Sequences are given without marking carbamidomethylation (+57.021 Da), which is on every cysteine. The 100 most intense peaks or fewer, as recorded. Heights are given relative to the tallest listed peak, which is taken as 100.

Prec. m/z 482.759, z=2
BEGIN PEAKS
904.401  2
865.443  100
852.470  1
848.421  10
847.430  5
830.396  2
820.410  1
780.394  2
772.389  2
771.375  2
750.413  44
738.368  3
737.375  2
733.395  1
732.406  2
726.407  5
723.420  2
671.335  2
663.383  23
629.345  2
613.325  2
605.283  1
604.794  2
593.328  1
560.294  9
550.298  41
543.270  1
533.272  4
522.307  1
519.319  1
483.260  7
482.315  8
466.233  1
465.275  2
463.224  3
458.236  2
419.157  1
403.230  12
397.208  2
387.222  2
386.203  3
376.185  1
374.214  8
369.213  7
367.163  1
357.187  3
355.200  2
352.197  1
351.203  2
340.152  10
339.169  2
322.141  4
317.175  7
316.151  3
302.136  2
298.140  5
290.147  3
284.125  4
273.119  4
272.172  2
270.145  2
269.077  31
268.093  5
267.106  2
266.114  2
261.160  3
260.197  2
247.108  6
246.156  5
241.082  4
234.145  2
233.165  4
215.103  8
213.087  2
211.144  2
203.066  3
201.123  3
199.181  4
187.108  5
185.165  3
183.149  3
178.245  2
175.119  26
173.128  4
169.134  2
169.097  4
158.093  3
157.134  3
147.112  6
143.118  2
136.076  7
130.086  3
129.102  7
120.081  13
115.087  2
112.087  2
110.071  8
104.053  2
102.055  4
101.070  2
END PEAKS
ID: VN(deam)SLFIDR (secure)
Mods: deamidation on N2 | Elemental formula: C43H69N11O14 | Calculated mass: 963.5025 Da | Intensity explained: 58% | Bond coverage: 7 of 7 | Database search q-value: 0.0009 | From protein: Tektin (g.23911, A0A1B6GN08) | Position in protein: 479-486 | Observed mass: 963.503 Da | Order taken from the database: none
Interpreted peaks: 112.087: imm(R-NH3) | 120.081: imm(F) | 158.093: y1-NH3 | 173.128: int SL-CO | 175.119: y1 | 187.108: a2 | 201.123: int SL | 203.066: int N(deam)S | 215.103: b2 | 233.165: int LF-CO | 261.160: int LF | 273.119: y2-NH3 | 284.125: b3-H2O | 290.147: y2 | 298.140: int N(deam)SL-H2O | 302.136: b3 | 316.151: int N(deam)SL | 376.185: int FID | 386.203: y3-NH3 | 397.208: b4-H2O | 403.230: y3 | 533.272: y4-NH3 | 550.298: y4 | 663.383: y5 | 732.406: y6-H2O | 733.395: y6-NH3 | 750.413: y6 | 772.389: b7-H2O | 847.430: y7-H2O | 848.421: y7-NH3 | 865.443: y7

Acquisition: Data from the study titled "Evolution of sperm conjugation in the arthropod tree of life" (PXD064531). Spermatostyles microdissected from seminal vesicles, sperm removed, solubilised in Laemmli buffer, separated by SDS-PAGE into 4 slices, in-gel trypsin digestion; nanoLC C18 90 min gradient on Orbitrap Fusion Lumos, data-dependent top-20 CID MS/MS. The sample: organism: Cuerna striata; material: spermatostyles (pooled from several males); extract: SDS-PAGE gel slice, in-gel tryptic digest; fraction: gel slice 2. Digested with trypsin. Mass spectrometer used: Orbitrap Fusion Lumos.